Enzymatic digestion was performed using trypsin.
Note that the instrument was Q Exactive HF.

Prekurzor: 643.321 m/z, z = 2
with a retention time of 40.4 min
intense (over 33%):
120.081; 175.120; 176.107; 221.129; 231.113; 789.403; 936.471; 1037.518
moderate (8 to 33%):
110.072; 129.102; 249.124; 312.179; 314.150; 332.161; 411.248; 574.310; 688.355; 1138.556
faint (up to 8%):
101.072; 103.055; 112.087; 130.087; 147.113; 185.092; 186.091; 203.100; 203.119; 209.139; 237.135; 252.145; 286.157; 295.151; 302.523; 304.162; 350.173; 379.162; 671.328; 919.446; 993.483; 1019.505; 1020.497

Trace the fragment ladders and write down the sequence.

Since the precursor at m/z 643.321 has charge 2+, its neutral mass is 1284.627 Da.

y ions: C-terminus first, starting mass water plus a proton (19.018):
y1 175.120: +156.102 = R
y2 312.179: +137.059 = H
y3 411.248: +99.069 = V
y4 574.310: +163.062 = Y
y5 688.355: +114.045 = N
y6 789.403: +101.048 = T
y7 936.471: +147.068 = F
y8 1037.518: +101.047 = T
MH+ exceeds the last y ion by 248.12, corresponding to possibly F + T (order not shown)

From a start of one proton (1.007), the b ions read from the N-terminal end:
b2 249.124: +248.117 = possibly F + T (order not shown)
b3 350.173: +101.049 = T

Reading, N- to C-terminus: <248.117>TFTNYVHR (unresolved stretches are given as masses).

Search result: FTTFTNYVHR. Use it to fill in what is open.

248.117: FT, 248.116 by calculation
The whole peptide comes to 1284.625 Da, against 1284.627 measured.

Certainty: very strong, 99%
Annotated peaks: 120.081 Imm-F, 221.129 a2, 789.403 y6, 1037.518 y8, 175.120 y1, 936.471 y7, 231.113 b2-H2O, 332.161 b3-H2O, 249.124 b2, 688.355 y5, 312.179 y2, 411.248 y3, 574.310 y4, 110.072 Imm-H, 1020.497 y8-NH3, 295.151 y2-NH3, 209.139 VH-CO internal, 671.328 y5-NH3, 1019.505 y8-H2O, 237.135 VH internal, 919.446 y7-NH3, 350.173 b3, 379.162 TNY internal, 112.087 Imm-R-NH3